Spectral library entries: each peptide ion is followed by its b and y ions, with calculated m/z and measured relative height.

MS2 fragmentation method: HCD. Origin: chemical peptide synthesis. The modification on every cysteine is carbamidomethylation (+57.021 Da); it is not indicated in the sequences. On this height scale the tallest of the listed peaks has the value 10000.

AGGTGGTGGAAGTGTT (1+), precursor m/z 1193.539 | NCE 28
ion at 186.087, 118 = b3
ion at 221.113, 139 = y2
ion at 287.135, 407 = b4
ion at 344.156, 461 = b5
ion at 379.182, 561 = y4
ion at 401.178, 782 = b6
ion at 436.204, 1801 = y5
ion at 502.226, 1316 = b7
ion at 507.241, 2749 = y6
ion at 559.247, 886 = b8
ion at 578.278, 1888 = y7
ion at 616.269, 1848 = b9
ion at 635.299, 2954 = y8
ion at 687.306, 8018 = b10
ion at 692.321, 6660 = y9
ion at 758.343, 10000 = b11
ion at 793.369, 2130 = y10
ion at 815.364, 3403 = b12
ion at 850.390, 2581 = y11
ion at 907.412, 3982 = y12
ion at 916.412, 4883 = b13
ion at 973.433, 1812 = b14
ion at 1008.459, 1155 = y13
ion at 1065.481, 2886 = y14
ion at 1074.481, 4766 = b15
ion at 1122.502, 795 = y15

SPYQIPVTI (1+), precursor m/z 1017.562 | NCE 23
ion at 429.271, 2229 = y4
ion at 476.214, 2095 = b4
ion at 542.355, 719 = y5
ion at 589.298, 10000 = b5
ion at 686.351, 230 = b6
ion at 785.419, 1132 = b7
ion at 886.467, 1170 = b8

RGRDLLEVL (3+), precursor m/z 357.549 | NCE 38
ion at 132.102, 3228 = y1
ion at 185.619, 435 = b3^2+
ion at 214.130, 127 = b2
ion at 231.170, 91 = y2
ion at 243.133, 10000 = b4^2+
ion at 299.675, 2747 = b5^2+
ion at 356.217, 1680 = b6^2+
ion at 370.231, 117 = b3
ion at 420.738, 2698 = b7^2+
ion at 485.258, 157 = b4
ion at 598.342, 276 = b5
ion at 711.426, 302 = b6
ion at 840.469, 173 = b7

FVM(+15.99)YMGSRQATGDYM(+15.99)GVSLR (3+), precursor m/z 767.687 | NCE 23
ion at 175.119, 211 = y1
ion at 247.144, 3281 = b2
ion at 375.235, 1020 = y3
ion at 394.180, 4236 = b3
ion at 531.325, 1799 = y5
ion at 557.243, 1312 = b4
ion at 557.763, 367 = y10^2+
ion at 558.752, 911 = b9^2+
ion at 593.282, 331 = y11^2+
ion at 594.270, 1437 = b10^2+
ion at 644.794, 1057 = b11^2+
ion at 678.360, 1475 = y6
ion at 688.283, 1070 = b5
ion at 730.818, 433 = b13^2+
ion at 735.362, 1561 = y13^2+
ion at 778.878, 1072 = y14^2+
ion at 807.389, 8267 = y15^2+
ion at 841.424, 1175 = y7
ion at 872.909, 4673 = y16^2+
ion at 954.441, 8516 = y17^2+
ion at 956.451, 354 = y8
ion at 1013.472, 1935 = y9
ion at 1027.958, 10000 = y18^2+
ion at 1114.520, 1248 = y10
ion at 1187.534, 434 = b10

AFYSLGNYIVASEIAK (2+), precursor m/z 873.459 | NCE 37
ion at 147.113, 1620 = y1
ion at 218.150, 3948 = y2
ion at 219.113, 10000 = b2
ion at 331.234, 2954 = y3
ion at 382.176, 2021 = b3
ion at 460.277, 1875 = y4
ion at 469.208, 1077 = b4
ion at 547.309, 4941 = y5
ion at 618.346, 6216 = y6
ion at 639.314, 103 = b6
ion at 717.414, 5059 = y7
ion at 753.357, 193 = b7
ion at 830.498, 2559 = y8
ion at 916.420, 207 = b8
ion at 993.562, 1237 = y9
ion at 1107.604, 692 = y10
ion at 1164.626, 2822 = y11
ion at 1277.710, 663 = y12
ion at 1364.742, 795 = y13
ion at 1527.805, 203 = y14

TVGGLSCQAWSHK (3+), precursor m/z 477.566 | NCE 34
ion at 147.113, 5249 = y1
ion at 201.123, 10000 = b2
ion at 258.145, 1560 = b3
ion at 284.172, 5957 = y2
ion at 315.166, 3716 = b4
ion at 371.204, 8257 = y3
ion at 458.708, 2678 = y7^2+
ion at 502.224, 7256 = y8^2+
ion at 557.283, 6392 = y4
ion at 558.766, 3054 = y9^2+
ion at 587.277, 2869 = y10^2+
ion at 615.788, 8716 = y11^2+
ion at 628.320, 8521 = y5
ion at 756.379, 4521 = y6
ion at 916.409, 5903 = y7
ion at 1003.441, 8472 = y8